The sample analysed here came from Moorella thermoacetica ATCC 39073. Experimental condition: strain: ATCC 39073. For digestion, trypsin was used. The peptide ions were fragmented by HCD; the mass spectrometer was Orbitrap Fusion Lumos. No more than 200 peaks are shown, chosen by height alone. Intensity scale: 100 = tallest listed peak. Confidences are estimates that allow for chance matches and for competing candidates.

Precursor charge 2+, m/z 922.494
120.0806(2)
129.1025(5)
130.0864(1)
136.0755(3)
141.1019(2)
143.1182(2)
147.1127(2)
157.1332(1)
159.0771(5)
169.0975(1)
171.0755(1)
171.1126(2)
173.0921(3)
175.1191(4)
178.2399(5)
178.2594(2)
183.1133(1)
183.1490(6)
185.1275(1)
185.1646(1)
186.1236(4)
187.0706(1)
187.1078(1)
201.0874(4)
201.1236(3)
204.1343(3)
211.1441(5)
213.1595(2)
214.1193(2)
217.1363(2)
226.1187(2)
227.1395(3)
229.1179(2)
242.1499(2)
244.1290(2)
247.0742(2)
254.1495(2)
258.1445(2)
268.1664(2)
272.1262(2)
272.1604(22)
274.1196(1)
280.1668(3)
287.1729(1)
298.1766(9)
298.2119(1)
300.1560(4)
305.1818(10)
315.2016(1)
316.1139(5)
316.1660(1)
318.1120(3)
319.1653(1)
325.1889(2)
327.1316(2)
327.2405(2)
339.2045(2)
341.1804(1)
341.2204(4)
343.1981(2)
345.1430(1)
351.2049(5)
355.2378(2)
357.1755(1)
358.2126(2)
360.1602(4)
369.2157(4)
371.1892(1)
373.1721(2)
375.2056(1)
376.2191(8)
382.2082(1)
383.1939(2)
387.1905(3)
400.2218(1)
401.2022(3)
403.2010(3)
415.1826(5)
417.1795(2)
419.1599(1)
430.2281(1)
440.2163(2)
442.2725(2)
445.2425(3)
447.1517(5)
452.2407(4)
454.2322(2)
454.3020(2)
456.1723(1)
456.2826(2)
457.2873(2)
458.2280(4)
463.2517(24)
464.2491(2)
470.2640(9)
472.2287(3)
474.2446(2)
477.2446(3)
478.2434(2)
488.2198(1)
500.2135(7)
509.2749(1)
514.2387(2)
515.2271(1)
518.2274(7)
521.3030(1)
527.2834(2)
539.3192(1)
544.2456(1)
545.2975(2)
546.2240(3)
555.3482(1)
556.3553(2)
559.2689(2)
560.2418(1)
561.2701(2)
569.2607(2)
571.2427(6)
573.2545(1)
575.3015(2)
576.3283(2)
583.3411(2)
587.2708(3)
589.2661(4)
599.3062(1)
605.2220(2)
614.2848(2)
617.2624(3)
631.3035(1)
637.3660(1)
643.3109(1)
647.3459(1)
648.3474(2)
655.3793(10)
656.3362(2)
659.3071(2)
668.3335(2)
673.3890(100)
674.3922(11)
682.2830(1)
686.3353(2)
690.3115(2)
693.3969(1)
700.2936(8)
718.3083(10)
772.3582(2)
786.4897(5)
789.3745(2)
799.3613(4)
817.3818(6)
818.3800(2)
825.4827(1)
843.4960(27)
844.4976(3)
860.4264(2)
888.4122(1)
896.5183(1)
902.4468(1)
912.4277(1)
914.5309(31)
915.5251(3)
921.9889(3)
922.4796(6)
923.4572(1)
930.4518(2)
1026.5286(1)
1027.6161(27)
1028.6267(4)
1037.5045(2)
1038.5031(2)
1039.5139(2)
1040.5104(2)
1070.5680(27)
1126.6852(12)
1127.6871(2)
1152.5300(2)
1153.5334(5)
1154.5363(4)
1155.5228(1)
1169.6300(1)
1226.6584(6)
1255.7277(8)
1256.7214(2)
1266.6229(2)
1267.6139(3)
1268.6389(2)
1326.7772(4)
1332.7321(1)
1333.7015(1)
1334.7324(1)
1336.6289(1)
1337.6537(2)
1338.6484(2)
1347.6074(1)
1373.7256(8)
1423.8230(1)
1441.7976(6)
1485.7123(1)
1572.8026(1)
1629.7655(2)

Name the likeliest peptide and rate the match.
TGLMDAEVIAGIPISATGK
Estimated probability: 0.99

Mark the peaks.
[(147.1127, "y1"), (204.1343, "y2"), (305.1818, "y3"), (376.2191, "y4"), (463.2517, "y5"), (673.3890, "y7"), (843.4960, "y9"), (914.5309, "y10"), (1027.6161, "y11"), (1126.6852, "y12"), (1255.7277, "y13"), (1441.7976, "y15"), (159.0771, "b2"), (272.1604, "b3"), (403.2010, "b4"), (518.2274, "b5"), (589.2661, "b6"), (718.3083, "b7"), (817.3818, "b8"), (129.1025, "y1-H2O"), (130.0864, "y1-NH3"), (186.1236, "y2-H2O"), (187.1078, "y2-NH3"), (287.1729, "y3-H2O"), (358.2126, "y4-H2O"), (445.2425, "y5-H2O"), (655.3793, "y7-H2O"), (825.4827, "y9-H2O"), (896.5183, "y10-H2O"), (254.1495, "b3-H2O"), (500.2135, "b5-H2O"), (700.2936, "b7-H2O"), (799.3613, "b8-H2O"), (375.2056, "a4"), (561.2701, "a6"), (690.3115, "a7"), (143.1182, "int. GL-CO"), (157.1332, "int. IA-CO"), (171.1126, "int. GL"), (183.1133, "int. IS-H2O"), (183.1490, "int. IP-CO"), (185.1275, "int. IA"), (185.1646, "int. VI-CO"), (187.0706, "int. DA"), (201.0874, "int. AE"), (201.1236, "int. IS"), (211.1441, "int. IP"), (213.1595, "int. VI"), (229.1179, "int. EV"), (242.1499, "int. IAG"), (247.0742, "int. MD"), (268.1664, "int. GIP"), (280.1668, "int. PIS-H2O"), (298.1766, "int. PIS"), (300.1560, "int. AEV"), (316.1139, "int. DAE"), (318.1120, "int. MDA"), (339.2045, "int. AGIP"), (341.2204, "int. VIAG"), (360.1602, "int. LMD"), (369.2157, "int. PISA"), (415.1826, "int. DAEV"), (417.1795, "int. GLMD"), (447.1517, "int. MDAE"), (470.2640, "int. PISAT"), (527.2834, "int. PISATG"), (674.3922, "y7 isotope"), (818.3800, "b8 isotope"), (844.4976, "y9 isotope"), (1028.6267, "y11 isotope"), (1127.6871, "y12 isotope"), (1256.7214, "y13 isotope")]
Likely also present: TAAEVFGVPLGEVTPAMR/2 at m/z 922.99, with b2 173.0921, y1 175.1191, b3 244.1290, b4 373.1721, y5 575.3015, y8 860.4264, y10 1070.5680, y11 1169.6300, y12 1226.6584, y13 1373.7256